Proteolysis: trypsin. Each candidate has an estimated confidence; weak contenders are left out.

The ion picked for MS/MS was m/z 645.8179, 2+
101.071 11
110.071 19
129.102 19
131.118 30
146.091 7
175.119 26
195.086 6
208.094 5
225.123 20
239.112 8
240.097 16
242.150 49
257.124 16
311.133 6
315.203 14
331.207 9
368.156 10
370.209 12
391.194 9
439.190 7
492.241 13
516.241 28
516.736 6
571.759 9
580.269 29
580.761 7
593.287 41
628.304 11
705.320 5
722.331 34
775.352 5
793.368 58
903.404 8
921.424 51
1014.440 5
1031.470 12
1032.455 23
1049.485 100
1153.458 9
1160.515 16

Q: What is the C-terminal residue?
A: Arginine [R].

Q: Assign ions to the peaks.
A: y(1) (175.119); y(3) (391.194); y(4) (492.241); y(5) (593.287); y(6) (722.331); y(7) (793.368); y(8) (921.424); y(9) (1049.485); b(2) (242.150); b(3) (370.209); y(7)-H2O (775.352); y(9)-H2O (1031.470); y(9)-NH3 (1032.455); y(9)-H2O^2 (516.241); y(9)-NH3^2 (516.736); y(10)-NH3 (1160.515); y(10)-H2O^2 (580.269); y(10)-NH3^2 (580.761); b(2)-NH3 (225.123); int(QQ) (257.124); imm Q (101.071)

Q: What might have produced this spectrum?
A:
#1 IQQQAETTSER 99%

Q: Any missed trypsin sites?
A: No, none.